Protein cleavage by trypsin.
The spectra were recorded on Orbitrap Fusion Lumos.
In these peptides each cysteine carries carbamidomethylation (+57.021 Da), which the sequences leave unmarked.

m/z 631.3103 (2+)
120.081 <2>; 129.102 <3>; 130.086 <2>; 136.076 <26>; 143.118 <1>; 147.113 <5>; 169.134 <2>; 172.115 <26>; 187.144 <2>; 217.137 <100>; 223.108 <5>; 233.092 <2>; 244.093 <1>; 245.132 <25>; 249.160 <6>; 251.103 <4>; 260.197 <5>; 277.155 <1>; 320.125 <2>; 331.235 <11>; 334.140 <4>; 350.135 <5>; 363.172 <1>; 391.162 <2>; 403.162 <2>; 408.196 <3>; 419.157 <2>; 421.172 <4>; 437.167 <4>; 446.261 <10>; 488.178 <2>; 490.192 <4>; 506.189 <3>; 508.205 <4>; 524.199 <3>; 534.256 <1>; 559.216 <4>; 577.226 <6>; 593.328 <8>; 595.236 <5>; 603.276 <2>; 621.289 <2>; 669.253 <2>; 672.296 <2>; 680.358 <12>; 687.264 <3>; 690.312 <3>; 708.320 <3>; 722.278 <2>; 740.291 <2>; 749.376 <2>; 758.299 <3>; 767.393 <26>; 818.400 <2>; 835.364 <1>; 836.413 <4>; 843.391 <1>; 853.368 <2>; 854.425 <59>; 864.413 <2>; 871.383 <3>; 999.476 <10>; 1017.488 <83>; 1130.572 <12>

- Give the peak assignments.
  147.113: y1 +K | 260.197: y2 +L | 331.235: y3 +A | 446.261: y4 +D | 593.328: y5 +F | 680.358: y6 +S | 767.393: y7 +S | 854.425: y8 +S | 1017.488: y9 +Y | 1130.572: y10 +L | 245.132: b2 +ML | 408.196: b3 +Y | 129.102: y1-H2O | 130.086: y1-NH3 | 749.376: y7-H2O | 836.413: y8-H2O | 999.476: y9-H2O | 217.137: a2 | 223.108: internal-YS-CO | 233.092: internal-YS-H2O | 249.160: internal-LY-CO | 251.103: internal-YS | 277.155: internal-LY | 334.140: internal-FDA | 350.135: internal-SFD | 421.172: internal-SFDA | 437.167: internal-SSFD | 120.081: imm. F | 136.076: imm. Y

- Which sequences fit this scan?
  MLYSSSFDALK 99%

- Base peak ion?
  Ion: a2. m/z: 217.137. Corresponds to the first 2 residues (ML), charge 1+, minus CO.

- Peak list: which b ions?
  b2 and b3.

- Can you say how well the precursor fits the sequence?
  The computed m/z is 631.3103; the error is therefore 0.0 ppm.

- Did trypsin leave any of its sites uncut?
  No missed cleavages.